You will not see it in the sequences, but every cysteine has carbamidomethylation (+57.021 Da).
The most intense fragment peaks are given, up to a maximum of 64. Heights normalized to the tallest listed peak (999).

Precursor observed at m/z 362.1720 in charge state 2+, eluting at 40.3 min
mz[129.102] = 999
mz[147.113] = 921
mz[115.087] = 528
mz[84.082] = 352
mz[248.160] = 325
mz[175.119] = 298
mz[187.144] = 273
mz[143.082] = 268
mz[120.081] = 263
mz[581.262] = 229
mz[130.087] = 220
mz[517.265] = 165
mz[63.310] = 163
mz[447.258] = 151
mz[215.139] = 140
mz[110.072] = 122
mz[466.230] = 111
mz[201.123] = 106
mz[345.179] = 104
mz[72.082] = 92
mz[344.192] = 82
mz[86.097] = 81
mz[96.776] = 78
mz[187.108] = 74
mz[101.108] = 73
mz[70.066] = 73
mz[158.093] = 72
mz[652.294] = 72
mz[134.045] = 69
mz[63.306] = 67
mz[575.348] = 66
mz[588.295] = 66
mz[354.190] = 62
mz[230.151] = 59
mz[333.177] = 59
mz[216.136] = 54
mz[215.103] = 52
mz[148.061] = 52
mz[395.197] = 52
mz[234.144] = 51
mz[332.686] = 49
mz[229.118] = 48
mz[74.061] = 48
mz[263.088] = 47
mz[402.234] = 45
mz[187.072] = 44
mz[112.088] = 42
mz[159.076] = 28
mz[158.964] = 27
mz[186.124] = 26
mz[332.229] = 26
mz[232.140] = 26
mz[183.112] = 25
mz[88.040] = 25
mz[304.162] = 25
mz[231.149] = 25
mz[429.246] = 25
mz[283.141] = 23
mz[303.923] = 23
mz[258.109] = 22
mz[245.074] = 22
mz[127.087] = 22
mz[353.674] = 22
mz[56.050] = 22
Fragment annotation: 147.113 y1+ +K; 248.160 y2+ +T; 395.197 y3+ +M[Oxidation]; 466.230 y4+ +A; 581.262 y5+ +D; 652.294 y6+ +A; 143.082 b2+ +AA; 258.109 b3+ +D; 129.102 y1-H2O+; 130.087 y1-NH3+; 230.151 y2-H2O+; 402.234 y4-CH4SO+; 517.265 y5-CH4SO+; 115.087 a2+; 74.061 immonium T; 84.082 immonium K-NH3; 88.040 immonium D; 101.108 immonium K
Proposed sequence: AADAM[Oxidation]TK
How sure: 99%
Modifications: oxidation on M5 | Calculated monoisotopic mass: 722.3269 Da | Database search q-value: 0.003 | Peptide ends: one end was not made by the enzyme | Order taken from the database: none

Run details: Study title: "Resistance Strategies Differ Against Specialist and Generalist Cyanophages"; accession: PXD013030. The sample: organism: Synechococcus; treatment: cyanophage infection. The proteins had been digested by trypsin. Spectra were acquired by HCD fragmentation; the instrument was Q Exactive.